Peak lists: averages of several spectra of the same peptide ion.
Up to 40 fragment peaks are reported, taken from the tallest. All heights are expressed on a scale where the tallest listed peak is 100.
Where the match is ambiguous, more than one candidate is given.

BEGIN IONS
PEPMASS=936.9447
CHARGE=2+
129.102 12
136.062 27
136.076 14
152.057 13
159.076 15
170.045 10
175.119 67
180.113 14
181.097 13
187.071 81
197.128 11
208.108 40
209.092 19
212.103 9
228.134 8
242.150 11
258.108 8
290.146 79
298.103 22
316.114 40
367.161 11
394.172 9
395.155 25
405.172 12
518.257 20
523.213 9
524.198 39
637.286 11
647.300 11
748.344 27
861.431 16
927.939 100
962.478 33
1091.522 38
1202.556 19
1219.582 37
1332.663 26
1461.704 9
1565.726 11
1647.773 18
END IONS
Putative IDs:
* QPGEELQETLTELDDR (very high, 99%)
Modified residues: none
Molecular formula: C77H125N21O33
Calculated monoisotopic mass: 1871.8749 Da
Matched intensity: 86%
Bonds covered: 13 of 15
Source protein: Uncharacterized protein YigA (yigA, P23305)
Position in protein: 3-18
Residues whose order the peaks leave open: Q1-P2, G3-E4
Assignments: 927.939 is prec-H2O 2+; 187.071 is internal GE; 290.146 is y(2); 175.119 is y(1); 316.114 is internal GEE; 208.108 is b(2)-H2O; 524.198 is b(5)-NH3; 1091.522 is y(9); 1219.582 is y(10); 962.478 is y(8); 748.344 is y(6); 1332.663 is y(11); 395.155 is b(4)-NH3; 298.103 is internal GEE-H2O; 518.257 is y(4); 209.092 is b(2)-NH3; 1202.556 is y(10)-NH3; 1647.773 is y(14); 861.431 is y(7); 159.076 is internal GE-CO; 405.172 is y(3); 647.300 is y(5); 637.286 is b(6)-NH3; 1565.726 is b(14)-H2O; 242.150 is internal LQ; 1461.704 is y(12); 523.213 is b(5)-H2O; 394.172 is b(4)-H2O; 258.108 is internal QE

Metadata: The specimen is from Escherichia coli. Fragmentation mode: HCD.